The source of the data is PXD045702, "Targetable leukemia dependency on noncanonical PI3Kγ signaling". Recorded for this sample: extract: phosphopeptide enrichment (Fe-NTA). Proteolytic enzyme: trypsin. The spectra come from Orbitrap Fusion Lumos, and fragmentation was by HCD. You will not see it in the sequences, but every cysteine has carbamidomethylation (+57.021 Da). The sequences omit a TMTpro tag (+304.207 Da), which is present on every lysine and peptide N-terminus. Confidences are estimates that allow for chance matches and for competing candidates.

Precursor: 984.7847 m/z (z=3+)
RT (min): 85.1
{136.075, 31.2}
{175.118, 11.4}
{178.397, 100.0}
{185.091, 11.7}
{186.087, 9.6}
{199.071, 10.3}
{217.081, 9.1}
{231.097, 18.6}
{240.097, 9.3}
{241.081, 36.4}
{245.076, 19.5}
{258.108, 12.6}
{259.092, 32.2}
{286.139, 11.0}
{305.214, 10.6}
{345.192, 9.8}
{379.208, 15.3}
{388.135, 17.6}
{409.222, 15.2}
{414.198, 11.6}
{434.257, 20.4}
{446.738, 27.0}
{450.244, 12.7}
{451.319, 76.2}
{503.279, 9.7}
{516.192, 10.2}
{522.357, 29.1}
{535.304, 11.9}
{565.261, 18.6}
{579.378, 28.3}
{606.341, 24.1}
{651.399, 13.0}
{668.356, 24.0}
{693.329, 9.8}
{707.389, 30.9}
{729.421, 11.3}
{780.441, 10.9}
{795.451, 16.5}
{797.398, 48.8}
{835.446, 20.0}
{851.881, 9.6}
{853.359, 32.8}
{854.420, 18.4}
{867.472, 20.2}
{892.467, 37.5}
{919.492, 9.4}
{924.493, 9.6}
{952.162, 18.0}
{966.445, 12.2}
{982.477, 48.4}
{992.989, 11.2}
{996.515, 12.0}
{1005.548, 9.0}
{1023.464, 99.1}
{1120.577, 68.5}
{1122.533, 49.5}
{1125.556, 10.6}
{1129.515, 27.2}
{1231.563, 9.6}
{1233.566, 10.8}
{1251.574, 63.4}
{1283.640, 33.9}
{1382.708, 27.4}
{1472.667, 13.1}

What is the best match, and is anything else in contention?
ESFEGQM[Oxidation]TEDNIEVGICNEAGFR (0.99)

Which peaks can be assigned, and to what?
y1 175.12
int(EAG-18) 240.10
int(EAG) 258.11
int(EVG) 286.14
cleaved tag 305.21
y3 379.21
b1 434.26
y4 450.24
b2-18 503.28
b3 668.36
y6 693.33
b4 797.40
y7 853.36
b5 854.42
y8 966.45
b6 982.48
y9 1023.46
y10 1122.53
b7 1129.52
y11-18 1233.57
y11 1251.57

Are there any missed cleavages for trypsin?
No site was missed.

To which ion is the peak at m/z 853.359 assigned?
The ion y7 accounts for m/z 853.359: the last 7 residues (CNEAGFR), charge 1+.

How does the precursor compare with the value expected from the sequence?
The calculated m/z is 984.7819, so the error is +2.9 ppm.

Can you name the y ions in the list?
y1, y3, y4, y6, y7, y8, y9, y10 and y11.